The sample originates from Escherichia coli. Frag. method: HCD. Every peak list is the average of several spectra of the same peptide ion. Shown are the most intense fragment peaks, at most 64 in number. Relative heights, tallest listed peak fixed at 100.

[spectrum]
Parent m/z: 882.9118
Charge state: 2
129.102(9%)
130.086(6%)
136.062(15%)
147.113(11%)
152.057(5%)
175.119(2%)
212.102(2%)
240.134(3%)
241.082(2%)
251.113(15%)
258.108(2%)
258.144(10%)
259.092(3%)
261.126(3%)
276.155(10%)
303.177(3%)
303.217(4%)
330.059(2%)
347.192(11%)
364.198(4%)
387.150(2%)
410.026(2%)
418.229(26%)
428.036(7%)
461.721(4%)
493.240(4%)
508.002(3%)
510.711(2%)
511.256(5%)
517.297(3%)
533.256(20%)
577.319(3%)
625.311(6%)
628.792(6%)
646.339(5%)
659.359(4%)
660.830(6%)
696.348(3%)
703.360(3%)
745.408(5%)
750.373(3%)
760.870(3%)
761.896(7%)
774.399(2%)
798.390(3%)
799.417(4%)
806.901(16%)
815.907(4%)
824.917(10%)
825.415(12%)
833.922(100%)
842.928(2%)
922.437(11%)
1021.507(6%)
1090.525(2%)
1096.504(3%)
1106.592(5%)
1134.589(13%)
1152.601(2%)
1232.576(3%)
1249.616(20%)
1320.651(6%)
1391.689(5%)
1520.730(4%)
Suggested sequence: S(ph)RTHLTEDVIN(deam)AAEK
Reliability: 65%
Alternatives: SRT(ph)HLTEDVIN(deam)AAEK 30%
Organism: Escherichia coli
Fragment annotation (best match):
129.102 y1-H2O
130.086 y1-NH3
147.113 y1
258.108 int. N(deam)AA
258.144 y2-H2O
276.155 y2
347.192 y3
387.150 int. N(deam)AAE
418.229 y4
461.721 b8-H3PO4 2+
510.711 b8 2+
511.256 b9-H3PO4 2+
533.256 y5
577.319 b5-H3PO4
625.311 b11-H3PO4 2+
646.339 y6
660.830 b12-H3PO4 2+
696.348 b13-H3PO4 2+
745.408 y7
760.870 b14-H3PO4 2+
799.417 y14 2+
833.922 parent-H3PO4 2+
922.437 b8-H3PO4
1021.507 b9-H3PO4
1090.525 y10
1134.589 b10-H3PO4
1232.576 b10
1249.616 b11-H3PO4
1320.651 b12-H3PO4
1391.689 b13-H3PO4
1520.730 b14-H3PO4